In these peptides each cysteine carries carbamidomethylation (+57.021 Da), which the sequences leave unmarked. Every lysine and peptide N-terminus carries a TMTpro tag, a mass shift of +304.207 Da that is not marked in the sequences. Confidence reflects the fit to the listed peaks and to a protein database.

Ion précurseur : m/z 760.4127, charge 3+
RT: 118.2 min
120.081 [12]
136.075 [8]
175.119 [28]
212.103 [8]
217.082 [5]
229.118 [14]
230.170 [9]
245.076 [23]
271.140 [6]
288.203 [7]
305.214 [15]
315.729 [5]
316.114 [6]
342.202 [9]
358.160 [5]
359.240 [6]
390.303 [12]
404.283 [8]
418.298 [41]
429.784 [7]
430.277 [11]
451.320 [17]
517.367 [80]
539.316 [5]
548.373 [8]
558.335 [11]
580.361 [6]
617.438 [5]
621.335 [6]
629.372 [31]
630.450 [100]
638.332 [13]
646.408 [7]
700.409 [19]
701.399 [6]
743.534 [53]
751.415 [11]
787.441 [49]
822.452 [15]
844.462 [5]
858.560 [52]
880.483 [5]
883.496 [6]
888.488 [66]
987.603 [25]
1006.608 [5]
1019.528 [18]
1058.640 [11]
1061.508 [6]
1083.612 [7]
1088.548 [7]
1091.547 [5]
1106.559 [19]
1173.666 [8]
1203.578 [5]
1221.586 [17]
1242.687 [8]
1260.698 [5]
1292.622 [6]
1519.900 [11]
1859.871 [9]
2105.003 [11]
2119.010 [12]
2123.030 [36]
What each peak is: 175.119 y1 +R | 288.203 y2 +L | 359.240 y3 +A | 430.277 y4 +A | 558.335 y5 +Q | 629.372 y6 +A | 700.409 y7 +A | 787.441 y8 +S | 888.488 y9 +T | 1019.528 y10 +M | 1106.559 y11 +S | 1221.586 y12 +D | 1292.622 y13 +A | 418.298 b1 +I | 517.367 b2 +V | 630.450 b3 +I | 743.534 b4 +L | 858.560 b5 +D | 987.603 b6 +E | 1058.640 b7 +A | 1173.666 b8 +D | 1260.698 b9 +S | 1088.548 y11-H2O | 1203.578 y12-H2O | 1242.687 b9-H2O | 390.303 a1 | 217.082 internal-DE-CO | 229.118 internal-LD | 245.076 internal-DE | 271.140 internal-AAQ | 316.114 internal-DEA | 342.202 internal-ILD | 358.160 internal-LDE | 305.214 cleaved tag
Potential peptides:
#1 IVILDEADSMTSAAQAALR - 99%
Modified residues: only the fixed ones; Chemical formula: C91[13C]7H168N24[15N]2O33S; Calculated monoisotopic mass: 2278.2163 Da; Precursor error: -0.0 ppm; Explained intensity: 74%; Protein's organism: Mus musculus; Observed mass: 2278.216 Da

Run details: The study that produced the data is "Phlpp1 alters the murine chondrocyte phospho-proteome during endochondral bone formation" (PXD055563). Biological source: Mus musculus. Sample details: material: chondrocytes; extract: total protein (unenriched); fraction: 04. The proteins were cleaved with trypsin. Analysis was carried out on Orbitrap Fusion Lumos.